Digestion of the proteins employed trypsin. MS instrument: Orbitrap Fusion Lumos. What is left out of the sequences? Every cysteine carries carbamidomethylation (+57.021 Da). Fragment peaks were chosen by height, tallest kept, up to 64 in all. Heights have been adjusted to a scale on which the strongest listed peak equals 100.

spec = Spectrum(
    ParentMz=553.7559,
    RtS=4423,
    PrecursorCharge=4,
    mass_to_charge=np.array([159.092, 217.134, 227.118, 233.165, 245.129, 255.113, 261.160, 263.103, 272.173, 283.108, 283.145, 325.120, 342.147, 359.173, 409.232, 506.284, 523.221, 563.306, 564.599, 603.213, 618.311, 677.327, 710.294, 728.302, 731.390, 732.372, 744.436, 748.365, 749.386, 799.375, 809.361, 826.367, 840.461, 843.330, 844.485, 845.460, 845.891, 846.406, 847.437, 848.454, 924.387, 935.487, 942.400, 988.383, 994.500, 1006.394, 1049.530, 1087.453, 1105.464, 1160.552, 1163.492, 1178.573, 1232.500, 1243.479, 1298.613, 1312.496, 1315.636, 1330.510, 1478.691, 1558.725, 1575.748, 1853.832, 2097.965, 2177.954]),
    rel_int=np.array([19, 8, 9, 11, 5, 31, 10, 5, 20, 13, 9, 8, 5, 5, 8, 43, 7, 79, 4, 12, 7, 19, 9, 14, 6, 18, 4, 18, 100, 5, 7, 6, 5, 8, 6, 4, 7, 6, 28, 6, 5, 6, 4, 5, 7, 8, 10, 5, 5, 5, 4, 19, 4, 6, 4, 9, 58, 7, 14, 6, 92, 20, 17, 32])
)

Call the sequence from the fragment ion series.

Neutral mass 2210.994 Da (precursor m/z 553.7559, 4+).

y ions, from the C-terminus, starting at water plus a proton (19.018):
y2 272.173: +253.155 = possibly P + R (order not shown)
y3 409.232: +137.059 = H
y4 506.284: +97.052 = P
y5 563.306: +57.022 = G
y6 749.386: +186.080 = W
y7 848.454: +99.068 = V
y8 935.487: +87.033 = S
y9 1049.530: +114.043 = N
y10 1178.573: +129.043 = E
y11 1315.636: +137.063 = H
y12 1478.691: +163.055 = Y
y13 1575.748: +97.057 = P
y15 1853.832: +278.084 = possibly D + Y, or M + M(+15.99) (order not shown)
y17 2097.965: +244.133 = possibly F + P, or L/I + M (order not shown)
From the last y ion to the intact peptide (MH+): 114.04 = N

Series: b; read from: N-terminus; start: a proton (1.007):
b 359.173: +358.166 = an unassigned stretch
b 1163.492: +804.319 = an unassigned stretch

Result: N{244.133}{278.084}PYHENSVWGPH{253.155}, incomplete where a mass is shown.

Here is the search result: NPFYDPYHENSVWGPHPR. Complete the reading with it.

PF weighs 244.121, for the gap of 244.133.
YD weighs 278.090, for the gap of 278.084.
PR weighs 253.154, for the gap of 253.155.
Calculated mass 2210.992 Da; observed 2210.994 Da.

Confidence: high
Ion assignments:
immonium W 159.092
y4-NH3++ 245.129
y2 272.173
b3-NH3 342.147
b3 359.173
y3 409.232
y4 506.284
int PFYD 523.221
y5 563.306
int PYHENS 728.302
y6 749.386
y14++ 845.891
y7 848.454
y8 935.487
y9 1049.530
y10-H2O 1160.552
b9 1163.492
y10 1178.573
y11-NH3 1298.613
y11 1315.636
y12 1478.691
y13-NH3 1558.725
y13 1575.748
y15 1853.832
y17 2097.965
Probable second peptide in the scan: IFVAPEEFR, 2+, precursor 554.30. Ions: b2 261.160, y5 677.327, y6 748.365, y7 847.437, y8 994.500